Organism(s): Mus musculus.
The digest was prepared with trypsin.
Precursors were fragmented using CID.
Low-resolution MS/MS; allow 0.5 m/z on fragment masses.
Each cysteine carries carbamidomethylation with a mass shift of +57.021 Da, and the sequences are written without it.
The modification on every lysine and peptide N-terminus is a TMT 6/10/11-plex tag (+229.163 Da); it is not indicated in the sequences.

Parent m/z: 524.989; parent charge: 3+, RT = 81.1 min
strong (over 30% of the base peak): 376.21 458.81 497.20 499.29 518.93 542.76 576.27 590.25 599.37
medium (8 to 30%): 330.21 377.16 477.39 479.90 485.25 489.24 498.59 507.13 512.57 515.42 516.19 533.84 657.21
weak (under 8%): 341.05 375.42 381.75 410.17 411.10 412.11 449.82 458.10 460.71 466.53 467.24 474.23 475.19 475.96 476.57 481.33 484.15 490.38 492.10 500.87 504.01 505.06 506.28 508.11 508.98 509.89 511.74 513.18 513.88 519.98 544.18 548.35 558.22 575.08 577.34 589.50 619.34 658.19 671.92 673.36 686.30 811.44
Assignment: LSNLPGWSLK 99%
Modifications: only the fixed ones
Elemental formula: C68[13C]8H123N15[15N]2O18
Explained intensity: 69%
Bond coverage: 6 of 9
From protein: Integrator complex subunit 9 (Ints9, Q8K114)
Protein's organism: Mus musculus
Precursor neutral mass: 1571.945 Da
Residues the ladder does not order: L1-N3, P5-G6
Ion assignments: 376.21 [y1] | 377.16 [y1 iso1] | 458.81 [y6^2] | 489.24 [y2] | 490.38 [y2 iso1] | 499.29 [b7^2] | 515.42 [y7^2] | 516.19 [a3] | 518.93 [precursor-H2O^3] | 533.84 [b8-H2O^2] | 542.76 [b8^2] | 544.18 [b3] | 576.27 [y3] | 577.34 [y3 iso1] | 590.25 [b9-H2O^2] | 599.37 [b9^2] | 657.21 [b4] | 658.19 [b4 iso1] | 811.44 [b6]